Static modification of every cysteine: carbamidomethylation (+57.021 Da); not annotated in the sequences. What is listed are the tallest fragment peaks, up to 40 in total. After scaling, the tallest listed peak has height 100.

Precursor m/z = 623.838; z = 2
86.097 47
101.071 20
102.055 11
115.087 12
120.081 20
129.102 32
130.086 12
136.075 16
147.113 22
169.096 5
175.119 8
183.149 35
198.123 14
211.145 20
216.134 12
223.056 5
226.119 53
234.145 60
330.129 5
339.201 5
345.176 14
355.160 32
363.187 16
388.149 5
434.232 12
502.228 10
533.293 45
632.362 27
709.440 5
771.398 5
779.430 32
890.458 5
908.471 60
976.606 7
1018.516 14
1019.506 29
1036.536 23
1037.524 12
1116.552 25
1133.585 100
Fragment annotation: 147.11 y1 | 234.15 y2 | 363.19 y3 | 533.29 y5 | 632.36 y6 | 779.43 y7 | 908.47 y8 | 1036.54 y9 | 1133.59 y10 | 211.15 b2 | 339.20 b3 | 771.40 b7 | 129.10 y1-H2O | 130.09 y1-NH3 | 216.13 y2-H2O | 345.18 y3-H2O | 890.46 y8-H2O | 1018.52 y9-H2O | 1019.51 y9-NH3 | 1116.55 y10-NH3 | 183.15 a2 | 198.12 int(PQ-CO) | 226.12 int(PQ) | 355.16 int(PQE) | 502.23 int(PQEF) | 86.10 imm(L/I) | 101.07 imm(Q) | 102.06 imm(E) | 120.08 imm(F)
First choice: LPQEFVGLESK (0.99)
Calculated mass: 1245.6605 Da | Explained intensity: 90% | Backbone bonds with an ion: 10 of 10 | Neutral mass: 1245.661 Da | Cleavage: one end was not made by the enzyme | Order not fixed by the main ion series: none

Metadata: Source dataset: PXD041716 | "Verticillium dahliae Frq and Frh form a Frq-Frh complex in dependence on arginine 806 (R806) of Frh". Species of origin: Verticillium dahliae JR2. Recorded for this sample: strain: JR2; material: mycelium; medium: simulated xylem medium; time: 2 days; extract: GFP pull-down eluate. Peptides were generated by digestion with trypsin. The mass spectrometer used for acquisition was Q Exactive HF. Multiply charged fragments may be listed at their singly charged m/z, since the data were charge-deconvoluted.